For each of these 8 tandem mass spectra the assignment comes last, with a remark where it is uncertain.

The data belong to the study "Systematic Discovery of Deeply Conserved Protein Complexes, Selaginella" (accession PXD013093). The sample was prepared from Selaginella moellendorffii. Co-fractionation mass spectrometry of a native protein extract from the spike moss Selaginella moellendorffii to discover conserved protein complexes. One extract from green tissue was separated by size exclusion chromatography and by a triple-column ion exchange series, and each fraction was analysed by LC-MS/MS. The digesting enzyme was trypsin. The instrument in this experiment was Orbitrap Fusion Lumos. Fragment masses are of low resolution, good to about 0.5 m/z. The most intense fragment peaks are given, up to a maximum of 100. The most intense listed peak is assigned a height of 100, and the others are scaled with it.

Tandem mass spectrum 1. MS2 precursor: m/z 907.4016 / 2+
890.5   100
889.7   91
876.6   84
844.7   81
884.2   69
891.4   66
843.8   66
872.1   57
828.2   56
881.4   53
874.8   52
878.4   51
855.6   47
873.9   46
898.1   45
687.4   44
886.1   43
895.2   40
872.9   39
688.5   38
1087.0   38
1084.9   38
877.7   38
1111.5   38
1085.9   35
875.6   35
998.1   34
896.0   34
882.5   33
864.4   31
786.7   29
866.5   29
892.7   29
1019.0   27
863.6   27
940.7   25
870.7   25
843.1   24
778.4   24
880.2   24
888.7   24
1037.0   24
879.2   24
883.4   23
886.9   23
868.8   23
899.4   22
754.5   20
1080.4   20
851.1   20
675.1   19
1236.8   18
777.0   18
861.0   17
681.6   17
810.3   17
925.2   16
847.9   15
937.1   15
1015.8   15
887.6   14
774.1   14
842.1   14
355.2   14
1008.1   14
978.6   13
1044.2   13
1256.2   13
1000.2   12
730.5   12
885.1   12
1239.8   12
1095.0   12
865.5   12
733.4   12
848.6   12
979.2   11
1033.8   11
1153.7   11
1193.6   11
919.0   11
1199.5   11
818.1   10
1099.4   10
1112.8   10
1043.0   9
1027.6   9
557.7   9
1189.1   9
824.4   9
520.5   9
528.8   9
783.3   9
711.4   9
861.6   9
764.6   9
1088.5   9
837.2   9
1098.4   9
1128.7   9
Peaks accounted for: none
Top candidate: no confident match

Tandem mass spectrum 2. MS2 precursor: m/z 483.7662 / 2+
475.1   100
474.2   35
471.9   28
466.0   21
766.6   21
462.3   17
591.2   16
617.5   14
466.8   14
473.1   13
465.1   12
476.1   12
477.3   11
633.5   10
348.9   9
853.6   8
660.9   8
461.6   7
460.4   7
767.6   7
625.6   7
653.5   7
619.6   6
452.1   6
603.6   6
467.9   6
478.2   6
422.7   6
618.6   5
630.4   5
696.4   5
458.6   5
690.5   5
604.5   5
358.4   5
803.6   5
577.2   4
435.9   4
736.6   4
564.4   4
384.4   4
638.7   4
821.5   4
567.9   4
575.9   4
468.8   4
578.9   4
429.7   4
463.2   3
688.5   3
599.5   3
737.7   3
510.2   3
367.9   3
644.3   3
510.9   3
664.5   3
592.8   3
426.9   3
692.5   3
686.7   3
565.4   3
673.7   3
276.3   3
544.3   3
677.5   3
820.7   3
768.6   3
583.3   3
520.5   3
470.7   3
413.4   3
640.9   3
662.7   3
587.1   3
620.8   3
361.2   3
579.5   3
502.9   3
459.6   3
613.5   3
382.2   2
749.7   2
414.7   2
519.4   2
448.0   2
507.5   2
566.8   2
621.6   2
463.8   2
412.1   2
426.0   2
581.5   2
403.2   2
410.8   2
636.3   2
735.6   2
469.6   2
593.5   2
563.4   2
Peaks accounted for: y6 at 766.6, y7 +S at 853.6, b4 at 477.3, precursor-H2O++ at 475.1, y6 isotope at 767.6
Top candidate: LSYLDLSR [0.40]; YAKPASTTK [0.05]
More than one sequence is compatible with the scan.

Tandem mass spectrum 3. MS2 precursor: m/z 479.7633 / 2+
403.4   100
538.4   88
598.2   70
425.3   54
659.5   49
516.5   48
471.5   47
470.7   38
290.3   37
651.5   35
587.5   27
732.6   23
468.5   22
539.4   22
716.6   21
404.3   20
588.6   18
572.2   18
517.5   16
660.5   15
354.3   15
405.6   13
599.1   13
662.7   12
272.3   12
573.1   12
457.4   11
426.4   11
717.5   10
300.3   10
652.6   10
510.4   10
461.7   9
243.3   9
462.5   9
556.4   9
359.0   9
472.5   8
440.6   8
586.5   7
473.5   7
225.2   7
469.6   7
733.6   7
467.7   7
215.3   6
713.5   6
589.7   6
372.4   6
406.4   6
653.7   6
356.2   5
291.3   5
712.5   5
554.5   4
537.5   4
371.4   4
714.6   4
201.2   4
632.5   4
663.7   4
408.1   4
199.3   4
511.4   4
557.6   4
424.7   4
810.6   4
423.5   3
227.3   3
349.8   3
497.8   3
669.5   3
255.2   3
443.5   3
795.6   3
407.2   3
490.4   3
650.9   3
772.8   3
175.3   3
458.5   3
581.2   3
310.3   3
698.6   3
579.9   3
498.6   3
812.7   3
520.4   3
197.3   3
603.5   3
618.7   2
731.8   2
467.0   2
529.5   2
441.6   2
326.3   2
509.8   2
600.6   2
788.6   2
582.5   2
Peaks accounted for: y1 +R at 175.3, y2 +D at 290.3, y3 +L at 403.4, y4 +L at 516.5, y5 +A at 587.5, y6 +E at 716.6, y6++ at 359.0, b2 +EL at 243.3, b3 +E at 372.4, b5 +AL at 556.4, b6 +L at 669.5, y2-H2O at 272.3, b2-H2O at 225.2, b3-H2O at 354.3, b4-H2O at 425.3, b5-H2O at 538.4, b6-H2O at 651.5, a2 at 215.3, precursor-H2O++ at 470.7, y3 isotope at 404.3, b4-H2O isotope at 426.4, y4 isotope at 517.5, b5-H2O isotope at 539.4, b5 isotope at 557.6, b6-H2O isotope at 652.6, y6 isotope at 717.5
Top candidate: ELEALLDR [0.80]

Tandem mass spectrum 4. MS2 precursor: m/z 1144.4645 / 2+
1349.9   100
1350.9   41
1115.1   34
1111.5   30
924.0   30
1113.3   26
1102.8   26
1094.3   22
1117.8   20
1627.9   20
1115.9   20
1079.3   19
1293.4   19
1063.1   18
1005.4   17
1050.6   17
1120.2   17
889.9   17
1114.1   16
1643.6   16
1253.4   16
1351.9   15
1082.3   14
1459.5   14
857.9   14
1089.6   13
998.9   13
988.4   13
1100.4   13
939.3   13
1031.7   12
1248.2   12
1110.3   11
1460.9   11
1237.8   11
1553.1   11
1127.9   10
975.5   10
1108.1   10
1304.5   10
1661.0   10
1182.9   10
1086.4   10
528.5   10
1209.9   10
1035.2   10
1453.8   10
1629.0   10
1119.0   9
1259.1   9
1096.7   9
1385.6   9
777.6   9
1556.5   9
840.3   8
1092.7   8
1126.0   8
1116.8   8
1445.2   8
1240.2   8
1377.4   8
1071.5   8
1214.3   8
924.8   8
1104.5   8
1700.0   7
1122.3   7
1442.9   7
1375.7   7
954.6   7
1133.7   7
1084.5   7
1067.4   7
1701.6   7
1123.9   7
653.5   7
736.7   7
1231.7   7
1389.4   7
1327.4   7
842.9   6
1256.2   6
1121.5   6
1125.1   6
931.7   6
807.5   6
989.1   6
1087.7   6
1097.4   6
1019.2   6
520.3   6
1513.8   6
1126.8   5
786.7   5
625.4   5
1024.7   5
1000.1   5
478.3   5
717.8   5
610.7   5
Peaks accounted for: none
Top candidate: not identified

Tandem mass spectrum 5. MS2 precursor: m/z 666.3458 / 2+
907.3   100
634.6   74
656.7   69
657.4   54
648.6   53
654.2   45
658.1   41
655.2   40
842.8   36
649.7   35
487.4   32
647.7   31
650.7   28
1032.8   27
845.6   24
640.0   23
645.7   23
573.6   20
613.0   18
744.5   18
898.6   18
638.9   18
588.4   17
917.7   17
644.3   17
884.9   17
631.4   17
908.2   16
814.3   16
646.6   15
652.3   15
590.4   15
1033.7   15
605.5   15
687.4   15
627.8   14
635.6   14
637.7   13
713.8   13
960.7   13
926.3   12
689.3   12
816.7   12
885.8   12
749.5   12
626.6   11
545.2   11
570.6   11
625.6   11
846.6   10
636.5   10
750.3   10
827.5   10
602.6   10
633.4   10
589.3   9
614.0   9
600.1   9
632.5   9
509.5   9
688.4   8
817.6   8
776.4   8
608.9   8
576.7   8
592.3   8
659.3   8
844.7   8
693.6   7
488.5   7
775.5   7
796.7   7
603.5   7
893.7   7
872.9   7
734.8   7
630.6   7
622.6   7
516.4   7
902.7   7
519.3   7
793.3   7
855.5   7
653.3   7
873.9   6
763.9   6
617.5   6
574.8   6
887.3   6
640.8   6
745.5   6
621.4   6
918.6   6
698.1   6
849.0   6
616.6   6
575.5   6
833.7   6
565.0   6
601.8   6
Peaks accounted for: none
Top candidate: unassigned

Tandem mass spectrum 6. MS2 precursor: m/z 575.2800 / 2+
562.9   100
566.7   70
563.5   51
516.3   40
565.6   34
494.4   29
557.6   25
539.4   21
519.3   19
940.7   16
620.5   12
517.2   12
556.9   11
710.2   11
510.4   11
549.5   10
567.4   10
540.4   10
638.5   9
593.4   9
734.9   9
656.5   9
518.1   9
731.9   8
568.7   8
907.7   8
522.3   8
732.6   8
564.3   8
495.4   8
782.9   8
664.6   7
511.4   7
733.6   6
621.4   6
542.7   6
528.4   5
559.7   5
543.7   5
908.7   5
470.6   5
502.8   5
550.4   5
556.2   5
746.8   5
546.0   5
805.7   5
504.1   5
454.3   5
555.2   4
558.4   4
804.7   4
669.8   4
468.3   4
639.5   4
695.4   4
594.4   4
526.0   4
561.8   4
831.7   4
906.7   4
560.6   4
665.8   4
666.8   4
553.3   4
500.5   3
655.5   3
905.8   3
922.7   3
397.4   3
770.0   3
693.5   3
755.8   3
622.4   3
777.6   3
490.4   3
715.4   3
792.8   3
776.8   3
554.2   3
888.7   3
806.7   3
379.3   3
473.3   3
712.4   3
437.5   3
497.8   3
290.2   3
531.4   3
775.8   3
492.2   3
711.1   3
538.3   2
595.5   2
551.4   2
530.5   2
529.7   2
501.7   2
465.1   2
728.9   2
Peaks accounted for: y2 +DR at 290.2, y4 +GF at 494.4, y5 +V at 593.4, y8 +DQA at 907.7, b5 at 557.6, b6 +V at 656.5, b4-H2O at 468.3, b5-H2O at 539.4, b6-H2O at 638.5, b7-H2O at 695.4, precursor-H2O++ at 566.7, y4 isotope at 495.4, b5 isotope at 558.4, y5 isotope at 594.4, y8 isotope at 908.7
Top candidate: EIDQAVGFDR [0.90]
Modifications: none
Bond coverage: 4 of 9
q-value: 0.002
Protein: Cytochrome P450-dependent monooxygenase (B2XCJ2)
Residues: 316-325
Stretches of unproven order: E1-I2, D3-A5, G7-F8, D9-R10

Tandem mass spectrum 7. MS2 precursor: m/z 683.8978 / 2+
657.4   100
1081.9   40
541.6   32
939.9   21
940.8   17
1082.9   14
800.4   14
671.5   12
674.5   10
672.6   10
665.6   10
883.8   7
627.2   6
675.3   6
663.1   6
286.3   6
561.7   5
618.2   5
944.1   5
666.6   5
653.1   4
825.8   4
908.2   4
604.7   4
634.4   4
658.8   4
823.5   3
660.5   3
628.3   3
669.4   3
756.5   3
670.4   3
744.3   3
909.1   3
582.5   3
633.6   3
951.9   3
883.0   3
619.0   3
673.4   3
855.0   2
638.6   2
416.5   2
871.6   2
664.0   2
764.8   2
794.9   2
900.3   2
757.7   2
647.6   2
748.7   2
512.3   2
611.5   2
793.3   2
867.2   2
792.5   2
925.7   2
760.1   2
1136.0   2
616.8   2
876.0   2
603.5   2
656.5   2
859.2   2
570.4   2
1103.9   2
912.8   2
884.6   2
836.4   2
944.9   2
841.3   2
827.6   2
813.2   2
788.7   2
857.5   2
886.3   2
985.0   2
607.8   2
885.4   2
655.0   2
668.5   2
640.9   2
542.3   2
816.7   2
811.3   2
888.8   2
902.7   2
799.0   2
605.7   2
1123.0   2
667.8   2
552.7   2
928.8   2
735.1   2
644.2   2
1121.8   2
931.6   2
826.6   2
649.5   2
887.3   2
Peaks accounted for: none
Top candidate: no confident match

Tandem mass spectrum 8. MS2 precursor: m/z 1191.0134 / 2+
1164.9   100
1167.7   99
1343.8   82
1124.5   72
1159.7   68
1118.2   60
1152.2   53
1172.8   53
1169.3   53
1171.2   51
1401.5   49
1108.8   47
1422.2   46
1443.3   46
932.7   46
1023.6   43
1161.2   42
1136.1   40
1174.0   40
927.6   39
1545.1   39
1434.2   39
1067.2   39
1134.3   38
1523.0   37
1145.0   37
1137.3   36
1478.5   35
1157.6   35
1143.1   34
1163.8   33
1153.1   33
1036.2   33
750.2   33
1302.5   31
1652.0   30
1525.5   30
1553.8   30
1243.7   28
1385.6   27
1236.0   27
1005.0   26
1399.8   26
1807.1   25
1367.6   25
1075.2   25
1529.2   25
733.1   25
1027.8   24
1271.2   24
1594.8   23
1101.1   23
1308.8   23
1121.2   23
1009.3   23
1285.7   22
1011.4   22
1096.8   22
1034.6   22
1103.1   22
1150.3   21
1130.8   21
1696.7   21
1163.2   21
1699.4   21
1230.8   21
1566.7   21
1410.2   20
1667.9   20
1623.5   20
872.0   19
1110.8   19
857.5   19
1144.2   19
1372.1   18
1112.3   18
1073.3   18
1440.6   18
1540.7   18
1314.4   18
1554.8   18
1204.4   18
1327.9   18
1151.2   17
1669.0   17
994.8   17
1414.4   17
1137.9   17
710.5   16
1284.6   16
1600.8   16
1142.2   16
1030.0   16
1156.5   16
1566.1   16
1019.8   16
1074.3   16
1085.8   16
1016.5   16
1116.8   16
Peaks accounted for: none
Top candidate: no peptide assigned